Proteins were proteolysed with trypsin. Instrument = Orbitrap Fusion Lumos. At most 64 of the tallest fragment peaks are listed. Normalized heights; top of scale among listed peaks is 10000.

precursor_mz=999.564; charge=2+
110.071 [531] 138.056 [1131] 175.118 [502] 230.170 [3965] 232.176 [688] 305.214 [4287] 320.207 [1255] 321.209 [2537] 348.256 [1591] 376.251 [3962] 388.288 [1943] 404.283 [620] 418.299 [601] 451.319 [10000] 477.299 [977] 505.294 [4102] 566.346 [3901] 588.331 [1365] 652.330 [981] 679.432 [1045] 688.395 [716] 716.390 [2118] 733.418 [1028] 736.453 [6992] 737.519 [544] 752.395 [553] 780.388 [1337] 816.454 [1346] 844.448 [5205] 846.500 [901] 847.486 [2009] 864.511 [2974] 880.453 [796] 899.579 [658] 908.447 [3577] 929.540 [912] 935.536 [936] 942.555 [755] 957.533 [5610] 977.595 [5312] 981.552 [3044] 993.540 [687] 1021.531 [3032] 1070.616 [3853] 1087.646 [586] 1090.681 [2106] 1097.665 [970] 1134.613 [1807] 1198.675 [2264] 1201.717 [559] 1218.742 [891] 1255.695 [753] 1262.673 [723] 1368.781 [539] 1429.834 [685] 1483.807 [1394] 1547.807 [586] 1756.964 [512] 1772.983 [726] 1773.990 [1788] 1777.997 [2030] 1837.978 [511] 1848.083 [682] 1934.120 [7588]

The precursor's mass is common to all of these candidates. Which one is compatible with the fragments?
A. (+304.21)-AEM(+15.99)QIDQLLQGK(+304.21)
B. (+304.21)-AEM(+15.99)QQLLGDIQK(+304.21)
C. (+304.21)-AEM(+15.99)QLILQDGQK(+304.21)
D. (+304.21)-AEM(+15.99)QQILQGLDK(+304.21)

D. Compare the matched b and y ions: 7 for A, 13 for B, 7 for C and 17 for D.

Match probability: 99%
Peak assignments: y1 = 451.319, y2 = 566.346, y3 = 679.432, y4 = 736.453, y5 = 864.511, y6 = 977.595, y7 = 1090.681, y8 = 1218.742, b1 = 376.251, b2 = 505.294, b3 = 652.330, b4 = 780.388, b5 = 908.447, b6 = 1021.531, b7 = 1134.613, b8 = 1262.673, b11 = 1547.807, y5-H2O = 846.500, y5-NH3 = 847.486, y8-NH3 = 1201.717, y10-CH4SO = 1429.834, b3-CH4SO = 588.331, b4-CH4SO = 716.390, b5-CH4SO = 844.448, b6-CH4SO = 957.533, b7-CH4SO = 1070.616, b8-CH4SO = 1198.675, b9-CH4SO = 1255.695, b10-CH4SO = 1368.781, b11-CH4SO = 1483.807, a1 = 348.256, a2 = 477.299, a4 = 752.395, a5 = 880.453, a6 = 993.540, cleaved tag = 305.214